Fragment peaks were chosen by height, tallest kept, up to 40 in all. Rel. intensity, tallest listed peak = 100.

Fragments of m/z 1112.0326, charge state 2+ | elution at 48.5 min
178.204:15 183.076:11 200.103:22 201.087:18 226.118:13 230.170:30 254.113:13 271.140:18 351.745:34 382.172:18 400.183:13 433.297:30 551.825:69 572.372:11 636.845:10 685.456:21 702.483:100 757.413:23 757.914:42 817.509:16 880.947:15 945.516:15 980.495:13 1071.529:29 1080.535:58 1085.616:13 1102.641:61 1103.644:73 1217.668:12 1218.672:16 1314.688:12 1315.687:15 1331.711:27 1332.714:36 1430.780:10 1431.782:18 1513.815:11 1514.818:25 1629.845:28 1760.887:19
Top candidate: EAAQMDM(+15.99)VNDGVEDLRGK(+229.16)
Estimated probability: 65%
Close rivals: EAAQM(+15.99)DMVNDGVEDLRGK(+229.16) [35%]
Protein match: Glutathione S-transferase P 1 (Gstp1, P19157) | Protein's organism: Mus musculus | Precursor neutral mass: 2222.051 Da
Peak identities for the leading candidate: y2 = 433.30 | y4 = 702.48 | y5 = 817.51 | y8 = 1102.64 | y9 = 1217.67 | y10 = 1331.71 | y11 = 1430.78 | b2 = 201.09 | b4 = 400.18 | y3-NH3 = 572.37 | y4-NH3 = 685.46 | y8-NH3 = 1085.62 | y10-NH3 = 1314.69 | y12-CH4SO = 1513.82 | b2-H2O = 183.08 | b3-H2O = 254.11 | b4-H2O = 382.17 | int AAQ = 271.14 | cleaved tag = 230.17 | y8 isotope = 1103.64 | y9 isotope = 1218.67 | y10-NH3 isotope = 1315.69 | y10 isotope = 1332.71

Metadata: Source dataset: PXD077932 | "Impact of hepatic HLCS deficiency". The sample was sourced from Mus musculus. Conditions of this sample: run type: fraction series; material: liver; genotype: Hlcs floxed; time: 24 h fasted; tmt mix: eGFP-injected control and iCre-injected Hlcs liver knockout; fraction: 13. The proteins had been digested by trypsin. Setup: Orbitrap Fusion Lumos, HCD.